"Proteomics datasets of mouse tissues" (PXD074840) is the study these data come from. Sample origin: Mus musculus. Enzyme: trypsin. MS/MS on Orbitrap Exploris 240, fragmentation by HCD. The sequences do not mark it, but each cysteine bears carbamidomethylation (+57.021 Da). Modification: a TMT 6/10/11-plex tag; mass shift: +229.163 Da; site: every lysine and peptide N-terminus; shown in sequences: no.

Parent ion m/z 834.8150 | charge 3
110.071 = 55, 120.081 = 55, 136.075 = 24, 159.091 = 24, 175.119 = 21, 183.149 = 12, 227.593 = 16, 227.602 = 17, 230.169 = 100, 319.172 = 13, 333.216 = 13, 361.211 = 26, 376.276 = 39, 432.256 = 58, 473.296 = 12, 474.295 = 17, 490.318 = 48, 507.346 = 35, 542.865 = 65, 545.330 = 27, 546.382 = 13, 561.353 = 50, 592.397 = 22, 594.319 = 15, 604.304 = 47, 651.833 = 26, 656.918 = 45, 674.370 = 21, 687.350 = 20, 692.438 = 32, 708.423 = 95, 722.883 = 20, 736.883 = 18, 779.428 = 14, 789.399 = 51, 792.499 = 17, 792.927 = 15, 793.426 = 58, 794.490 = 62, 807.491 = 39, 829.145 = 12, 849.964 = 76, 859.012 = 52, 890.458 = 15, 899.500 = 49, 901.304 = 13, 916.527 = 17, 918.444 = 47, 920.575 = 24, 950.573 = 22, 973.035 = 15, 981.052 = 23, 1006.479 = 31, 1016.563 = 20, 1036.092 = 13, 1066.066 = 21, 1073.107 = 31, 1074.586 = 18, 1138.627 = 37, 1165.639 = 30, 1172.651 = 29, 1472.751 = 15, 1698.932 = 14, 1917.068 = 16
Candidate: AIEKLAVEALSSLDGDLSGR, probability 0.90
Modifications: only the fixed ones; Monoisotopic mass: 2501.4107 Da; Mass error: +5.0 ppm; Share of listed intensity explained: 22%; Cleavages seen: 11 of 19; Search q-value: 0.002; From protein: Creatine kinase B-type (Ckb, Q04447); Protein positions: 153-172; Organism: Mus musculus; Residues whose order the peaks leave open: A1-L5, S12-D14, G15-D16, S18-G19
Labelled peaks: 175.119 is y1+; 319.172 is y3+; 432.256 is y4+; 604.304 is y6+; 1006.479 is y10+; 507.346 is b5++; 542.865 is b6++; 592.397 is b7++; 656.918 is b8++; 692.438 is b9++; 792.499 is b11++; 1036.092 is b16++; 1472.751 is y15-NH3+; 792.927 is y16-H2O++; 829.145 is precursor-NH3+++
Apparently also in the isolation window: MLAEDELRDAVLLVFANK (3+), giving 376.276 is y1+; 474.295 is b2+; 490.318 is y2+; 545.330 is b3+; 708.423 is y4+; 789.399 is b5+; 807.491 is y5+; 918.444 is b6+; 920.575 is y6+; 1698.932 is b13+